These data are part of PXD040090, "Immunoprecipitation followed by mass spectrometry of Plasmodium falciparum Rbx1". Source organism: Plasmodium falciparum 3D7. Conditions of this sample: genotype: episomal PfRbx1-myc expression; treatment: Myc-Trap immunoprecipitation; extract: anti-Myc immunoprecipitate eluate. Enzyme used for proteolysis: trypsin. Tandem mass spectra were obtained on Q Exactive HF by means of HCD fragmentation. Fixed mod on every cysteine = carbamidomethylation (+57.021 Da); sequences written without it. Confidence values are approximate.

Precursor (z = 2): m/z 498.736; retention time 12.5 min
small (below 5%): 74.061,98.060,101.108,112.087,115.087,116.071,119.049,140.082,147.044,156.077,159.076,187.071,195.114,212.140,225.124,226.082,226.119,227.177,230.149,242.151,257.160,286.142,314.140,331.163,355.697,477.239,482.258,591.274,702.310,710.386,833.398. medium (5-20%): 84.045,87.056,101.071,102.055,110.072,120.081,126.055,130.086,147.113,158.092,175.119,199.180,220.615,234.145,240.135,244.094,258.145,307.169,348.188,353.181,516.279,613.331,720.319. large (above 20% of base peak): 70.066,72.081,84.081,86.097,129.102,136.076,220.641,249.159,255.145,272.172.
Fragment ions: immonium E-H2O at 84.045, immonium K-NH3 at 84.081, immonium L/I at 86.097, immonium N at 87.056, immonium K at 101.108, immonium E at 102.055, y1-H2O at 129.102, y1-NH3 at 130.086, immonium Y at 136.076, y1 at 147.113, y2 at 234.145, a2 at 249.159, y3-NH3 at 331.163, y3 at 348.188, y5 at 591.274, y6-H2O at 702.310, y6 at 720.319, y7 at 833.398
Matches:
1. YLENENSK - 0.99
Modifications: none | Matched intensity: 46% | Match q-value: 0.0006 | Source protein: AP2 domain transcription factor AP2-I (PF3D7_1007700, Q8IJW6) | Position in protein: 960-967 | Species: Plasmodium falciparum | Stretches of unproven order: N4-E5